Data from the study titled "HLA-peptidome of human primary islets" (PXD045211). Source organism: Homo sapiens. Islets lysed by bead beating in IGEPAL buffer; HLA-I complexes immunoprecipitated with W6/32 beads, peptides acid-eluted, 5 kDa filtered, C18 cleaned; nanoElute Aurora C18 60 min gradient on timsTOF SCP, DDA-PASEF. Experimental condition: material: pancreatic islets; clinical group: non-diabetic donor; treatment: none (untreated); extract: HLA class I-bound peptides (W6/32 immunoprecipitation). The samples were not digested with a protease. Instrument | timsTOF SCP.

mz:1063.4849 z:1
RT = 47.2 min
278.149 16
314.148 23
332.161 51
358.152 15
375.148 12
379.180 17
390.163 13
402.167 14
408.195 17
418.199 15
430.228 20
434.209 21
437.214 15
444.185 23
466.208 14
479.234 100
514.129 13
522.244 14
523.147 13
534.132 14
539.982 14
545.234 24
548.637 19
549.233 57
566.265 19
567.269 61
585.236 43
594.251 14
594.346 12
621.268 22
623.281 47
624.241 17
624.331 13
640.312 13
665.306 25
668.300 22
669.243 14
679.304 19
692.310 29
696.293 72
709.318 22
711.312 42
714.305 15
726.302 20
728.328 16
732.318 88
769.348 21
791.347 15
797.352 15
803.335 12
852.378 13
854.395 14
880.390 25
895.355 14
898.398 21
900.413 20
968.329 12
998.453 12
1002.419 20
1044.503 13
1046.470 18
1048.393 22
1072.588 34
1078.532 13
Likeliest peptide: APYFSGSSTF (prob. 0.99)
Modified residues: none
Monoisotopic mass: 1062.4658 Da
Precursor error: +11.1 ppm
Explained intensity: 35%
Backbone bonds with an ion: 7 of 9
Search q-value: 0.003
Neutral mass: 1062.478 Da
Residues the ladder does not order: A1-P2
What each peak is:
278.149 16 unknown
314.148 23 unknown
332.161 51 b3
358.152 15 unknown
375.148 12 unknown
379.180 17 unknown
390.163 13 unknown
402.167 14 unknown
408.195 17 internal-PYF
418.199 15 unknown
430.228 20 unknown
434.209 21 unknown
437.214 15 unknown
444.185 23 unknown
466.208 14 unknown
479.234 100 b4
514.129 13 unknown
522.244 14 unknown
523.147 13 unknown
534.132 14 unknown
539.982 14 unknown
545.234 24 unknown
548.637 19 unknown
549.233 57 unknown
566.265 19 b5
567.269 61 unknown
585.236 43 y6
594.251 14 unknown
594.346 12 unknown
621.268 22 unknown
623.281 47 b6
624.241 17 unknown
624.331 13 unknown
640.312 13 unknown
665.306 25 unknown
668.300 22 unknown
669.243 14 unknown
679.304 19 unknown
692.310 29 b7-H2O
696.293 72 unknown
709.318 22 unknown
711.312 42 unknown
714.305 15 y7-H2O
726.302 20 unknown
728.328 16 unknown
732.318 88 y7
769.348 21 a8
791.347 15 unknown
797.352 15 b8
803.335 12 unknown
852.378 13 unknown
854.395 14 unknown
880.390 25 b9-H2O
895.355 14 y8
898.398 21 b9
900.413 20 unknown
968.329 12 unknown
998.453 12 unknown
1002.419 20 unknown
1044.503 13 unknown
1046.470 18 parent-NH3
1048.393 22 unknown
1072.588 34 unknown
1078.532 13 unknown